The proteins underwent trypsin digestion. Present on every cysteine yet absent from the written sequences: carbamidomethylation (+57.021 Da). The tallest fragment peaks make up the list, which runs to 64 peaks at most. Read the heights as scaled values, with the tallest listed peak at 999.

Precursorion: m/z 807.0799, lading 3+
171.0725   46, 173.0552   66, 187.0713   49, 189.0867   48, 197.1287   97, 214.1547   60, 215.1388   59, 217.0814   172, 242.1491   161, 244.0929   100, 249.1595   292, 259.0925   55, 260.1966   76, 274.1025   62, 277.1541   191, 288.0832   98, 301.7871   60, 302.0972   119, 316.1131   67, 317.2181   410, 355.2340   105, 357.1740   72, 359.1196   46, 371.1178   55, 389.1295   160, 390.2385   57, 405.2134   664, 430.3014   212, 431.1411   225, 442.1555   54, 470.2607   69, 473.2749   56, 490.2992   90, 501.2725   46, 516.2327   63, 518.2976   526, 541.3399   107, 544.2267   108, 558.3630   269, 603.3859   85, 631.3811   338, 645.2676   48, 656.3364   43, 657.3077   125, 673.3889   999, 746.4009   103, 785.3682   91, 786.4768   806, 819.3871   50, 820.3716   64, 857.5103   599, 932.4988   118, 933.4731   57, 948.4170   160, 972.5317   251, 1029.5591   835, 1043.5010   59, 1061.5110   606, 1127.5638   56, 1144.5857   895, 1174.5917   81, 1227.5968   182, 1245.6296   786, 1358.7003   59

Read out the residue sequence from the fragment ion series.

Precursor (3+) at m/z 807.0799: neutral mass 2418.218 Da.

With water plus a proton (19.018) as the starting point, the y ladder from the C-terminus reads:
y2 260.1966: +241.1788 = possibly K + L/I
y3 317.2181: +57.0215 = G
y4 430.3014: +113.0833 = L/I
y5 558.3630: +128.0616 = Q
y6 673.3889: +115.0259 = D
y7 786.4768: +113.0879 = L/I
y8 857.5103: +71.0335 = A
y9 972.5317: +115.0214 = D
y10 1029.5591: +57.0274 = G
y11 1144.5857: +115.0266 = D
y12 1245.6296: +101.0439 = T
y13 1358.7003: +113.0707 = L/I
Whole peptide (MH+) minus the last y ion: 1060.52 = an unassigned stretch

With a proton (1.007) as the starting point, the b ladder from the N-terminus reads:
b2 277.1541: +276.1468 = possibly L/I + Y
b3 405.2134: +128.0593 = Q
b4 518.2976: +113.0842 = L/I
b5 631.3811: +113.0835 = L/I
b6 746.4009: +115.0198 = D
b(n) 1061.5110: +315.1101 = possibly E + W
b(n) 1174.5917: +113.0807 = L/I

Combined: [276.1468 Da]QLLD[315.1101 Da]LTDGDALDQLG[241.1788 Da]. These steps give only the mass of each gap. Any L could be I.

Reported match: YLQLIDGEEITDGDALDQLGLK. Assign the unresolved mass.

276.1468 Da is YL, whose residues add up to 276.147.
315.1101 Da is GEE, whose residues add up to 315.107.
241.1788 Da is LK, whose residues add up to 241.179.
Its calculated mass is 2418.217 Da, and the precursor gives 2418.218.

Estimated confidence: 99%
Ions assigned: 173.06 is DG internal, 187.07 is GE internal, 189.09 is TD-CO internal, 197.13 is IT-H2O internal, 214.15 is LQ-CO internal, 215.14 is IT internal, 217.08 is TD internal, 242.15 is LQ internal, 244.09 is DQ internal, 249.16 is a2, 259.09 is EE internal, 260.20 is y2, 274.10 is TDG internal, 277.15 is b2, 288.08 is DGD internal, 302.10 is DGE internal, 316.11 is GEE internal, 317.22 is y3, 355.23 is LQL internal, 357.17 is LDQ internal, 359.12 is DGDA internal, 389.13 is TDGD internal, 405.21 is b3, 430.30 is y4, 431.14 is DGEE internal, 470.26 is QLID internal, 490.30 is a4, 501.27 is b4-NH3, 518.30 is b4, 541.34 is y5-NH3, 558.36 is y5, 603.39 is a5, 631.38 is b5, 673.39 is y6, 746.40 is b6, 786.48 is y7, 857.51 is y8, 972.53 is y9, 1029.56 is y10, 1043.50 is b9-H2O, 1061.51 is b9, 1127.56 is y11-NH3, 1144.59 is y11, 1174.59 is b10, 1245.63 is y12, 1358.70 is y13